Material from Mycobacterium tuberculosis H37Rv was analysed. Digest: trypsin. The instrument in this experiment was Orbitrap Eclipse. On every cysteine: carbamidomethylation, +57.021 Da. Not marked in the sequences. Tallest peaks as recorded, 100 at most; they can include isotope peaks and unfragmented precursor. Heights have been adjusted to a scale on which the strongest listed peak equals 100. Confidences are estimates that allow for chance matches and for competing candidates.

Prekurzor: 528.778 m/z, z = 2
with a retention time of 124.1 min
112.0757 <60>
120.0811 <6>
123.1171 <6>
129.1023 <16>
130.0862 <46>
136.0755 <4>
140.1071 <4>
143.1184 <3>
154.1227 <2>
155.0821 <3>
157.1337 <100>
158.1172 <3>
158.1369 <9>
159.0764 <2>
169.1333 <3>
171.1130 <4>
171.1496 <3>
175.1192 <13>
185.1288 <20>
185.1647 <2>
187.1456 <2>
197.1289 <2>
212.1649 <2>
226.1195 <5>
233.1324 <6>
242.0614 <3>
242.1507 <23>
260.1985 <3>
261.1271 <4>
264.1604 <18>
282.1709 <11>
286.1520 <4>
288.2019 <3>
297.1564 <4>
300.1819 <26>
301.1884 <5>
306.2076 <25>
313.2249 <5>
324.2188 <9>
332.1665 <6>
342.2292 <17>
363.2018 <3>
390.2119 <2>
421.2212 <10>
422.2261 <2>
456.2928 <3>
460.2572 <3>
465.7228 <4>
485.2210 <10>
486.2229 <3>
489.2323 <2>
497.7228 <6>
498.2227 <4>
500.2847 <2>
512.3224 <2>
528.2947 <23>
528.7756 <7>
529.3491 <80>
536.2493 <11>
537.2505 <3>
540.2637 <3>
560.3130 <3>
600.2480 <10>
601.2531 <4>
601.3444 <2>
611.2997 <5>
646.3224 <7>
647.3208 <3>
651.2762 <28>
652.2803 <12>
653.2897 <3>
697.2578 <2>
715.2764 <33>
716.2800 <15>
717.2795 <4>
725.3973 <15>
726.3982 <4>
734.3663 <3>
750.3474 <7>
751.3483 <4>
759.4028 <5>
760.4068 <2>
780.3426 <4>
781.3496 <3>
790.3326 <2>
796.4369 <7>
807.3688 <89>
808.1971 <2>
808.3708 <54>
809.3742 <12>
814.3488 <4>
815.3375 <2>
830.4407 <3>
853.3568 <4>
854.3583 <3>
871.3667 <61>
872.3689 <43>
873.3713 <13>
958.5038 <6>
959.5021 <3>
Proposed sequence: M(ox)IAPGDIAPR (prob. 90%)
Molecular formula: C45H77N13O14S
Calculated mass: 1055.5434 Da
Share of listed intensity explained: 6%
Cleavages seen: 4 of 9
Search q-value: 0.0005
From protein: Toxin Rv0299 (Rv0299, O07226)
Location: 1-10
Measured neutral mass: 1055.541 Da
Peak assignments:
175.1192  y1+
456.2928  y4+
725.3973  y7+
363.2018  y7++
796.4369  y8+
261.1271  b2+
332.1665  b3+
390.2119  y8-NH3++
197.1289  b2-CH4SO+
233.1324  a2+
726.3982  y7+ isotope
Probable co-eluting peptide: AIGVDDYM(ox)R, 2+, precursor 528.25. Ions: b2+ 185.1288, b3+ 242.1507, y3+ 485.2210, y4+ 600.2480, y5+ 715.2764, y6+ 814.3488, y7+ 871.3667